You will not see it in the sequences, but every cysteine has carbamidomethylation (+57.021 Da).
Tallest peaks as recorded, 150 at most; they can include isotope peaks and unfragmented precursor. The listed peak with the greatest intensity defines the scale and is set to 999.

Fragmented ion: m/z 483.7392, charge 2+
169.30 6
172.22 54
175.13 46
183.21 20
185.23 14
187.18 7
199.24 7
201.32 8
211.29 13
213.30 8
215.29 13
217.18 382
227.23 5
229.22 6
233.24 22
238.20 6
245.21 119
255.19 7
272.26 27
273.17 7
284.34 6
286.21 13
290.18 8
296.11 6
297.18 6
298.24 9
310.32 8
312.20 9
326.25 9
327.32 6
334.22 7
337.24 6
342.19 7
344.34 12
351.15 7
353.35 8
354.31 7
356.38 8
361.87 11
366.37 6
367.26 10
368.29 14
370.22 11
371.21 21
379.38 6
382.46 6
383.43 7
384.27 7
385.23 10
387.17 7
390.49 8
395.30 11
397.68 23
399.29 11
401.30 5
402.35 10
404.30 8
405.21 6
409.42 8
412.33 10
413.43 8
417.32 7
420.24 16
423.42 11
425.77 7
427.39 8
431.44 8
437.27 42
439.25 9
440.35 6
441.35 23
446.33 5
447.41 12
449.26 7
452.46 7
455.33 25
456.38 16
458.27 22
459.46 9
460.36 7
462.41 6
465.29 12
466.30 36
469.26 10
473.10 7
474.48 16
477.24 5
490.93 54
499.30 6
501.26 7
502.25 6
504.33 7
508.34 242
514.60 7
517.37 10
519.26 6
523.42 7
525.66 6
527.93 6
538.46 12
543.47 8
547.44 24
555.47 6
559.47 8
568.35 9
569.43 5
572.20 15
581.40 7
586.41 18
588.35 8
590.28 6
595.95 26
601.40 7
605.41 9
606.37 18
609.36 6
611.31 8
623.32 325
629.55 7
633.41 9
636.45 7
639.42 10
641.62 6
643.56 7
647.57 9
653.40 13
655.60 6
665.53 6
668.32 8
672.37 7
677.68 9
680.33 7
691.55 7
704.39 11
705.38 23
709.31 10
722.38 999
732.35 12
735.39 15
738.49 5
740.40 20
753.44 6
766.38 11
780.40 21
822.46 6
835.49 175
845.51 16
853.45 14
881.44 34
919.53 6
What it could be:
- MIVDAFDR (0.99)
Molecular formula: C42H67N11O13S
Precursor error: -0.2 ppm
Intensity explained: 62%
Residues the ladder does not order: F6-D7
Assignments: y1 (175.13), a2 (217.18), b2 (245.21), y2-H2O (272.26), y3 (437.27), b4-H2O (441.35), y4 (508.34), y5 (623.32), y6-NH3 (705.38), y6 (722.38), y7 (835.49)

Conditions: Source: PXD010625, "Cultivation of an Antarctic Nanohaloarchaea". Conditions of this sample: run type: fraction series; organism: Candidatus Nanohaloarchaeum antarcticus with Halorubrum lacusprofundi (enrichment co-culture); material: cells (whole cell protein extract); extract: SDS-PAGE gel slice, in-gel trypsin digest; fraction: gel slice 52-95 kDa. The proteins had been digested by trypsin. Acquired on Orbitrap Fusion Lumos. MS2 resolution: low (0.5 m/z tolerance).